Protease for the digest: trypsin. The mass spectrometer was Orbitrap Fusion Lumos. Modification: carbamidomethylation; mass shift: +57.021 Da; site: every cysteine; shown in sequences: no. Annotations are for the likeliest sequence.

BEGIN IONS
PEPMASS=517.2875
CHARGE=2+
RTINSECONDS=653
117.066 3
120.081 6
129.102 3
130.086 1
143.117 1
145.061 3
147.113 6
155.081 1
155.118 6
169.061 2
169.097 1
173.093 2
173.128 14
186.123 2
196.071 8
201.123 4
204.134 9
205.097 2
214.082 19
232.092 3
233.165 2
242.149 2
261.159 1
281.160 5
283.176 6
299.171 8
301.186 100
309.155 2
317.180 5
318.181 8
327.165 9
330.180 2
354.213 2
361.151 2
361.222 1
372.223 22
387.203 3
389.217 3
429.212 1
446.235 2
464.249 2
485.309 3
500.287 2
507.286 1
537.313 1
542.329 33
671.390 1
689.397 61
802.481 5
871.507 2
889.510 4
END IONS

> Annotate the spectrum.
y1 +K 147.11
y2 +G 204.13
y3 +P 301.19
y4 +A 372.22
y5 +L 485.31
y6 +G 542.33
y7 +F 689.40
y8 +I 802.48
y9 +S 889.51
b2 +GS 145.06
b3 +S 232.09
y1-H2O 129.10
y1-NH3 130.09
y2-H2O 186.12
y3-H2O 283.18
y4-H2O 354.21
y9-H2O 871.51
b3-H2O 214.08
b4-H2O 327.17
a2 117.07
internal-PG 155.08
internal-AP 169.10
internal-SI-CO 173.13
internal-SI 201.12
internal-FG 205.10
internal-IF-CO 233.17
internal-GLA 242.15
internal-IF 261.16
internal-IFG 318.18
internal-FGLA 389.22
Imm-F 120.08

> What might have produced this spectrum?
GSSIFGLAPGK
Reliability: secure

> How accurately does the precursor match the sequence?
A theoretical m/z of 517.2875 puts the error at +0.1 ppm.